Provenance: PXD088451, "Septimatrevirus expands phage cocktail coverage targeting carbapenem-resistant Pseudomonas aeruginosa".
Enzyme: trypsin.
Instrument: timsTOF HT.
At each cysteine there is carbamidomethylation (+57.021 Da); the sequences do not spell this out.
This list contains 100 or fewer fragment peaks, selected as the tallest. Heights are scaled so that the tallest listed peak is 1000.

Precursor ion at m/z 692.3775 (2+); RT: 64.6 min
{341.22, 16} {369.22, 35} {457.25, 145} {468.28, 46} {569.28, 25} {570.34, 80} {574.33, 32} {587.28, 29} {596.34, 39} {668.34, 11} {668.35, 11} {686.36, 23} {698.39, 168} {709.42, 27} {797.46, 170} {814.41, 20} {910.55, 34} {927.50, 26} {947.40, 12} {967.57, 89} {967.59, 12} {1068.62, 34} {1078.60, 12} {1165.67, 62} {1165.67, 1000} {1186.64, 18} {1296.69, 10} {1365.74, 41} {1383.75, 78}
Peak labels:
457.25 y4
570.34 y5
698.39 y6
797.46 y7
910.55 y8
967.57 y9
1068.62 y10
1165.67 y11
587.28 b6
686.36 b7
814.41 b8
927.50 b9
574.33 y11-H2O++
569.28 b6-H2O
668.35 b7-H2O
1383.75 precursor
341.22 internal-LVQ
369.22 internal-PTGL
468.28 internal-PTGLV
596.34 internal-PTGLVQ
Best candidate: SMPTGLVQIPNAR, 99%
PTMs: none; Monoisotopic mass: 1382.7340 Da; Intensity explained: 50%; Bonds covered: 8 of 12; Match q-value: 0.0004; Observed mass: 1382.740 Da; Peptide ends: one end was not made by the enzyme; Residues the ladder does not order: S1-M2, P10-R13